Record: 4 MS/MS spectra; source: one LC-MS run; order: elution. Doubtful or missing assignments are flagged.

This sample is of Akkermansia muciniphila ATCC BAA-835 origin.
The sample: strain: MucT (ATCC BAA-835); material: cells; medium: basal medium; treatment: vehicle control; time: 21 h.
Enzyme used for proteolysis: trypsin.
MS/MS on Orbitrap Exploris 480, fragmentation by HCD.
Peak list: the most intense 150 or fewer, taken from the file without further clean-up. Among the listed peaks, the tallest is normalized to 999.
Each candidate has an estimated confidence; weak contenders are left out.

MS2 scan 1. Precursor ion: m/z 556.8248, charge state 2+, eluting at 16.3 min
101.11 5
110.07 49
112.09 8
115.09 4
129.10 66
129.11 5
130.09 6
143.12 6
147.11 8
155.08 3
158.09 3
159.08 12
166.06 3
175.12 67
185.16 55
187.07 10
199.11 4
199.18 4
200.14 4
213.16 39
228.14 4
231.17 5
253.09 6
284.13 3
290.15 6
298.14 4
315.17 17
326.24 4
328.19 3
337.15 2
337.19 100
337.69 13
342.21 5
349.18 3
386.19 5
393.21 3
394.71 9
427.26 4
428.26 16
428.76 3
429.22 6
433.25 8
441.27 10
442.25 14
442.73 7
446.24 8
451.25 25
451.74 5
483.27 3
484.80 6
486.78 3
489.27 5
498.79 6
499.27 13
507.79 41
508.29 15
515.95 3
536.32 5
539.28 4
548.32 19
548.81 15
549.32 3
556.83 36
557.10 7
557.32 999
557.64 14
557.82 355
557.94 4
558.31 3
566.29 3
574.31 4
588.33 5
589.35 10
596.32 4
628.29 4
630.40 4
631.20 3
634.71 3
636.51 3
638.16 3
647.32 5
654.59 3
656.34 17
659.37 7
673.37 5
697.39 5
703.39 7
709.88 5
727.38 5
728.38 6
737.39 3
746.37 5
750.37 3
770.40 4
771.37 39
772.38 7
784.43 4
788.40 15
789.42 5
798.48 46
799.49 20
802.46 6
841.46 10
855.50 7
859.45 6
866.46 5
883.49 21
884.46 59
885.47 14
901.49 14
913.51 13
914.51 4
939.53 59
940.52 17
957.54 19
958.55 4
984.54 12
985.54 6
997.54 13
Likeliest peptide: KADPASIAAIR, almost certain, 99%
Cleavages seen: 5 of 10
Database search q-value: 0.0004
Taxon: Akkermansia muciniphila
Peak assignments: 175.12 y1, 798.48 y8, 556.83 p++, 799.49 y8 13C, 315.17 b3, 913.51 y9, 984.54 y10, 112.09 imm R-NH3, 985.54 y10 13C, 101.11 a1, 129.11 imm R, 298.14 b3-NH3, 630.40 y6, 200.14 b2, 158.09 y1-NH3, 737.39 b8-NH3

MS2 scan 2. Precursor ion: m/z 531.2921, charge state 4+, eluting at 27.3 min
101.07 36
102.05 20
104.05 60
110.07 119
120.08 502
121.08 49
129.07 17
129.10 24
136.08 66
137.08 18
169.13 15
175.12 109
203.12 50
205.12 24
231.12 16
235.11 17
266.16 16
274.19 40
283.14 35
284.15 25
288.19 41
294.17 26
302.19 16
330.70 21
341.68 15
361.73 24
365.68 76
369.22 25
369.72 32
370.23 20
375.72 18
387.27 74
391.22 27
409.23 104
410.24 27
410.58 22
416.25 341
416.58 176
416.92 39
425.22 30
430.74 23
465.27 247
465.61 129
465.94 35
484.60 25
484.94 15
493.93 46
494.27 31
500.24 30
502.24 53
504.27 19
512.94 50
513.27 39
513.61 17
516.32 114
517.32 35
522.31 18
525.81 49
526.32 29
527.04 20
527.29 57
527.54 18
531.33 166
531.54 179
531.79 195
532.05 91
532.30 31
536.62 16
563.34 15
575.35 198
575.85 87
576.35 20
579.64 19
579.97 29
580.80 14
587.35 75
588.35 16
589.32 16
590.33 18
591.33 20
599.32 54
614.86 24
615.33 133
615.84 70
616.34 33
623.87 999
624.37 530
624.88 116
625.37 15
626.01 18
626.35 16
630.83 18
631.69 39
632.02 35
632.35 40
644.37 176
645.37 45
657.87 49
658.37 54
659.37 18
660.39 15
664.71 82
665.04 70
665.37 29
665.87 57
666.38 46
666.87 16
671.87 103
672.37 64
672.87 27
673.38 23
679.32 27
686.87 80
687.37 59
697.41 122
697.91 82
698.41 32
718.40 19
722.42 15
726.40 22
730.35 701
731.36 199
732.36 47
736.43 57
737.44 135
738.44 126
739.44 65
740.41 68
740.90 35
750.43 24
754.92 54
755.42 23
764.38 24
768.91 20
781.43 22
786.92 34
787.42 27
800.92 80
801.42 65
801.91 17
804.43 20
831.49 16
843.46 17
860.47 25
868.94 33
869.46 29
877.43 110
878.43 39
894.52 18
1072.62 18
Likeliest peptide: RGNSTYLPDRVLPMLPHR, highly likely, 90%
Cleavages seen: 7 of 17
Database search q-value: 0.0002
Taxon: Akkermansia muciniphila
Peak assignments: 110.07 imm H, 175.12 y1, 409.23 y3, 686.87 b12++, 800.92 b14++, 136.08 imm Y, 801.42 b14++ 13C, 104.05 imm M, 687.37 b12++ 13C, 665.87 y11++, 666.38 y11++ 13C, 410.24 y3 13C, 391.22 y3-H2O, 679.32 b6, 205.12 y3++, 726.40 b13-H2O++, 527.04 p-NH3++++, 522.31 y4, 137.08 imm Y 13C, 722.42 y12++, 580.80 b10++

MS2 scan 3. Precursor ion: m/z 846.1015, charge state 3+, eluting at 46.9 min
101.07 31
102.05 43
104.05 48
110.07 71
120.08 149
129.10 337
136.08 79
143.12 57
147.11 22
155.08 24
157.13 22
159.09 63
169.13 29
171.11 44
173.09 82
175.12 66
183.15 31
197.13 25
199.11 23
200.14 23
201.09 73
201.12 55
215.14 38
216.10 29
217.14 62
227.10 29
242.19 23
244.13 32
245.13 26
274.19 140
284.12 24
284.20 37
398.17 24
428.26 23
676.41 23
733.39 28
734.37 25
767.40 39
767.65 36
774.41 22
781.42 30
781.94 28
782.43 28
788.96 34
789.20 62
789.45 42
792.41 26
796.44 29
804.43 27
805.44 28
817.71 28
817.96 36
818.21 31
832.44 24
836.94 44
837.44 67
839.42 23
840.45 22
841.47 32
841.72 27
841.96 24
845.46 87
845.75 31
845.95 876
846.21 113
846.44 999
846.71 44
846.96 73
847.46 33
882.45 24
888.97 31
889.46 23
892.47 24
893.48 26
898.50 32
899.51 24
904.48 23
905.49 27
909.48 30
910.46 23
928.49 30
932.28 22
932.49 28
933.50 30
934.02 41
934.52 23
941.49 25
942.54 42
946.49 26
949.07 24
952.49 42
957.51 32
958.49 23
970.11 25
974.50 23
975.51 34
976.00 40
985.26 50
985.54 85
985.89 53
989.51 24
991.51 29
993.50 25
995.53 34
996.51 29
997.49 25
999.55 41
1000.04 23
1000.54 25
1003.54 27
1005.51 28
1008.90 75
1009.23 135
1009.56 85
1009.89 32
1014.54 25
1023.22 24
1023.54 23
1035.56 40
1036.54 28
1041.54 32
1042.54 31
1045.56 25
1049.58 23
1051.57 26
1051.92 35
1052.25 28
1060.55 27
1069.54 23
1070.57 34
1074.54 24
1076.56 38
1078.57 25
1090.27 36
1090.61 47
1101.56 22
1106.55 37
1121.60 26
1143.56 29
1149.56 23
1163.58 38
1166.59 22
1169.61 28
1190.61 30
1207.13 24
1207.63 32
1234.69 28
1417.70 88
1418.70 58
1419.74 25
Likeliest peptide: TVLSAAPWTGGGERGTRTTYADLR, about even, 60%; alternatively something unlisted, about even, 40%
Peak assignments: 136.08 imm Y, 175.12 y1, 159.09 imm W, 201.12 b2, 102.05 imm E, 995.53 y8, 1041.54 b11, 1042.54 b11 13C, 909.48 b9-H2O, 1078.57 y9-H2O, 941.49 b19-H2O++, 997.49 y18++, 839.42 y7, 840.45 b17-H2O++

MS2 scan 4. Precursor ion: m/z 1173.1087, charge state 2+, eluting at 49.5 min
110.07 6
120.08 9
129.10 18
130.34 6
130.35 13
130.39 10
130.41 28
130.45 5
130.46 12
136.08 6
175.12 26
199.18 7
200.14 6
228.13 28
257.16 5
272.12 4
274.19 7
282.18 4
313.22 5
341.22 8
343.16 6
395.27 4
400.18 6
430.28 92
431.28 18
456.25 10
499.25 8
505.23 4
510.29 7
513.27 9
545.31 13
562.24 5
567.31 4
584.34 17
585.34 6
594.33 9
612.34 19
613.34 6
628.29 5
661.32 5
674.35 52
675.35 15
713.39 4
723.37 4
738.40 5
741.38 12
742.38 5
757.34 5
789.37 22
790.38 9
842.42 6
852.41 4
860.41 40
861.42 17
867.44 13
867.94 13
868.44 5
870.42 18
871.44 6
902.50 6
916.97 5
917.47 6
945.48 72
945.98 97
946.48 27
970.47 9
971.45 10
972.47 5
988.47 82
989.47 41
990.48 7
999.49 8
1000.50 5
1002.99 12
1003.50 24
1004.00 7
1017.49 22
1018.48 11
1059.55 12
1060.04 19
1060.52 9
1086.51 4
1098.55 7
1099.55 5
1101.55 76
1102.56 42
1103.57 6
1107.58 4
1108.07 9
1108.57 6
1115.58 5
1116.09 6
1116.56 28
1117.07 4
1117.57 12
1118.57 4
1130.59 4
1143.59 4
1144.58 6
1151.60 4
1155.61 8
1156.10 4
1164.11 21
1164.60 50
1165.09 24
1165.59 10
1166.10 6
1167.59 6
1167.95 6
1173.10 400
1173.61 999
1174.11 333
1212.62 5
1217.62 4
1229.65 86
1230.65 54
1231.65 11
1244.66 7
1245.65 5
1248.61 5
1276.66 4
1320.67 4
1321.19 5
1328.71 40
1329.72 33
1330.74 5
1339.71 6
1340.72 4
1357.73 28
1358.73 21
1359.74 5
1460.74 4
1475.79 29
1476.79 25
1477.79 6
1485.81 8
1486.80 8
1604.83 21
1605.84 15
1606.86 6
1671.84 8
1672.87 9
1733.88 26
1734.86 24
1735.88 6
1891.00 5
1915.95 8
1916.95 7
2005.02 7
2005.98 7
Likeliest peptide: GGLLDGVEEFVKIQADEDGVVR, almost certain, 99%
Cleavages seen: 19 of 21
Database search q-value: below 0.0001
Taxon: Akkermansia muciniphila
Peak assignments: 1173.61 p++ 13C, 1173.10 p++, 1174.11 p++ 13C2, 945.98 y17++ 13C, 430.28 y4, 1229.65 y11, 988.47 y9, 1101.55 y10, 945.48 y17++, 1230.65 y11 13C, 674.35 y6, 1164.60 p-NH3++, 1102.56 y10 13C, 989.47 y9 13C, 860.41 y8, 1328.71 y12, 1329.72 y12 13C, 1475.79 y13, 1357.73 b13, 1116.56 b11, 228.13 b3, 946.48 y17++ 13C2, 175.12 y1, 1733.88 y15, 1476.79 y13 13C, 1003.50 y18++ 13C, 1017.49 b10, 789.37 y7, 1604.83 y14, 1164.11 p-H2O++, 1358.73 b13 13C, 612.34 b7, 431.28 y4 13C, 870.42 b9, 584.34 a7, 861.42 y8 13C, 1605.84 y14 13C, 675.35 y6 13C, 867.94 y15++ 13C, 545.31 y5, 867.44 y15++, 1002.99 y18++, 741.38 b8, 1117.57 b11 13C, 1059.55 y19++, 1018.48 b10 13C, 1231.65 y11 13C2, 971.45 y9-NH3, 456.25 b5, 790.38 y7 13C, 120.08 imm F, 513.27 b6, 1108.07 y20-NH3++ 13C, 594.33 b7-H2O, 341.22 b4, 1486.80 b14 13C, 1485.81 b14, 999.49 b10-H2O, 1671.84 b16, 1244.66 b12, 990.48 y9 13C2, 1004.00 y18++ 13C2, 1098.55 b11-H2O, 274.19 y2, 842.42 a9, 917.47 y16++ 13C, 1144.58 y21++, 1339.71 b13-H2O, 1108.57 y20-NH3++ 13C2, 1103.57 y10 13C2, 1477.79 y13 13C2, 200.14 a3, 585.34 a7 13C, 613.34 b7 13C, 916.97 y16++, 868.44 y15++ 13C2, 742.38 b8 13C, 1359.74 b13 13C2, 257.16 y2-NH3, 1212.62 y11-NH3, 313.22 a4, 738.40 y13++, 1099.55 b11-H2O 13C, 1118.57 b11 13C2, 713.39 a8, 272.12 int(DGV), 1107.58 y20-NH3++, 723.37 b8-H2O, 505.23 int(VEEF), 852.41 b9-H2O, 1340.72 b13-H2O 13C